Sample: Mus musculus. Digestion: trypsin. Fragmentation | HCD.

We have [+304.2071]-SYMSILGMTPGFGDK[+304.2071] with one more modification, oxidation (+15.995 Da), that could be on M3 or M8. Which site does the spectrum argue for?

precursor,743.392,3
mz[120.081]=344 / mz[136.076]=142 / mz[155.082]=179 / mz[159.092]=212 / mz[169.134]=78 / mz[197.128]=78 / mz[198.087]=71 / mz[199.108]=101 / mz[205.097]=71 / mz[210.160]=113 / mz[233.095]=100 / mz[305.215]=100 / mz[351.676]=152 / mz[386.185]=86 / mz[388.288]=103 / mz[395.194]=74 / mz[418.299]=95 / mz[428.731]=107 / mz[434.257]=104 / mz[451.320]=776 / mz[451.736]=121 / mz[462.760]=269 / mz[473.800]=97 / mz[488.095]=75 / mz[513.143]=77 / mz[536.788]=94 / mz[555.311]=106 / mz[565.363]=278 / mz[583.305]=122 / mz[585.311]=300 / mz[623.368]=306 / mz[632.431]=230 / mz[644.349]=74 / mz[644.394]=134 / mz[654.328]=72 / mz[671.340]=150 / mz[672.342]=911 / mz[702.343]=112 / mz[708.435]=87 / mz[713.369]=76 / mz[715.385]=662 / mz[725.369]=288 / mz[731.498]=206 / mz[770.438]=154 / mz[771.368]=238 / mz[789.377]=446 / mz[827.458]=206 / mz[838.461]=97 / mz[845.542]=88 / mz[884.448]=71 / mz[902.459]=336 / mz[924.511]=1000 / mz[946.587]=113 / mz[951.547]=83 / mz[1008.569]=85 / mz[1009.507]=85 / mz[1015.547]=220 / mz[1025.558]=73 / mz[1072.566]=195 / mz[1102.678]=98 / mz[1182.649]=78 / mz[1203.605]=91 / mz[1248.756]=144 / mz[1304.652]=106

With the modification at M3, the peptide reads [+304.2071]-SYM[+15.9949]SILGMTPGFGDK[+304.2071]. For b4 at 789.377, b5 at 902.459 and b6 at 1015.547, M3 gives a match and placement on M8 gives none.

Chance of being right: 0.99
Fragment ions: imm F = 120.081, imm Y = 136.076, internal-PG = 155.082, internal-TP = 199.108, internal-GF = 205.097, internal-MT = 233.095, whole tag = 305.215, y1 = 451.320, y6^2 = 462.760, b2 = 555.311, y3 = 623.368, b3 = 702.343, y4 = 770.438, b4-18 = 771.368, b4 = 789.377, y5 = 827.458, b5-64 = 838.461, b5-18 = 884.448, b5 = 902.459, y6 = 924.511, b6-64 = 951.547, b7-64 = 1008.569, b6 = 1015.547, y7 = 1025.558, b7 = 1072.566, b8 = 1203.605, b9 = 1304.652